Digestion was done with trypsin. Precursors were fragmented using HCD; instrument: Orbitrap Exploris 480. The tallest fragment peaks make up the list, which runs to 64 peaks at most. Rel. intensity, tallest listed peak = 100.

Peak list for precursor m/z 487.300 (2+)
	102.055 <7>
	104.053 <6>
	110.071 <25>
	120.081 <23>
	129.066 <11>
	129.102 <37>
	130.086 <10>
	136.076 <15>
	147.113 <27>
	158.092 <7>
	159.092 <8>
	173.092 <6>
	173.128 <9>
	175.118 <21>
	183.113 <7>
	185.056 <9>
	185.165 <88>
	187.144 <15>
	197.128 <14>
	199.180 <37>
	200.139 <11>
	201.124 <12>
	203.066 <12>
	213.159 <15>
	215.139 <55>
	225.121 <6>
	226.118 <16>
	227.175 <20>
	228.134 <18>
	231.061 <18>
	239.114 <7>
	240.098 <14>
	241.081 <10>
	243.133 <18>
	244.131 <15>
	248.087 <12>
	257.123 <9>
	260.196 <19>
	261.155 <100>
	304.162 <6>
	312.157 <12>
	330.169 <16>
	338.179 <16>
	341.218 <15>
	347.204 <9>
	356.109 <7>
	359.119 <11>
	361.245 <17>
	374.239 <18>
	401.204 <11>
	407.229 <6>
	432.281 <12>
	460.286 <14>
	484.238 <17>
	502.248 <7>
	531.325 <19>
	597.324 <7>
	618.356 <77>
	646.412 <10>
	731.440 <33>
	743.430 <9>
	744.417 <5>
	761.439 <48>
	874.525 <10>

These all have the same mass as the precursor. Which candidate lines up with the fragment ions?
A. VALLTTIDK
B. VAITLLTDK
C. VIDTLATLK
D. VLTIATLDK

Option C, VIDTLATLK. A count of matched b and y ions gives 2 for A, 2 for B, 8 for C and 4 for D.

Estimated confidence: 0.99
Peak assignments: 129.102 y1-H2O, 130.086 y1-NH3, 147.113 y1, 185.165 a2, 213.159 b2, 260.196 y2, 361.245 y3, 401.204 int. DTLA, 432.281 y4, 646.412 y6, 743.430 y7-H2O, 744.417 y7-NH3, 761.439 y7, 874.525 y8